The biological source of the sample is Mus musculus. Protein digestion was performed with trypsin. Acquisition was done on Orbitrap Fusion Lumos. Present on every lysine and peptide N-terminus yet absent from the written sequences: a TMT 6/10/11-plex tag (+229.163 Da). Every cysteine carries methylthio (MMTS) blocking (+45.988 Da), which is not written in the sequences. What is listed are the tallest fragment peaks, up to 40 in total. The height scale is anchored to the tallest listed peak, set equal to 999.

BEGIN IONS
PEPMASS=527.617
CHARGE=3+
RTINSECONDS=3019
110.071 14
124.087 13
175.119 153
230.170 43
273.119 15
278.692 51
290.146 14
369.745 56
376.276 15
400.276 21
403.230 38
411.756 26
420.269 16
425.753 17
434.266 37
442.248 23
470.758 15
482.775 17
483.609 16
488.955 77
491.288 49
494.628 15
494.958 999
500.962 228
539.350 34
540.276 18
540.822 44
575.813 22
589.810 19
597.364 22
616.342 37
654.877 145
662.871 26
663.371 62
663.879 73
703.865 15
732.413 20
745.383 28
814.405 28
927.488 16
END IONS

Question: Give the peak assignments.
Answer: y1+ at 175.119 | cleaved tag at 230.170 | y2-NH3+ at 273.119 | b3++ at 278.692 | y2+ at 290.146 | b5-H3PO4++ at 369.745 | b2+ at 400.276 | y3+ at 403.230 | b6-H3PO4++ at 434.266 | b7-H3PO4++ at 491.288 | prec-H3PO4+++ at 494.958 | b3-NH3+ at 539.350 | b7++ at 540.276 | b8-H3PO4++ at 540.822 | b8++ at 589.810 | b9-H3PO4++ at 597.364 | y5+ at 616.342 | b10-H3PO4++ at 654.877 | b10++ at 703.865 | y6+ at 745.383 | y7-H3PO4+ at 814.405 | y8-H3PO4+ at 927.488

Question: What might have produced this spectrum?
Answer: GIRLS[Phospho]ENVIDR
Match confidence: almost certain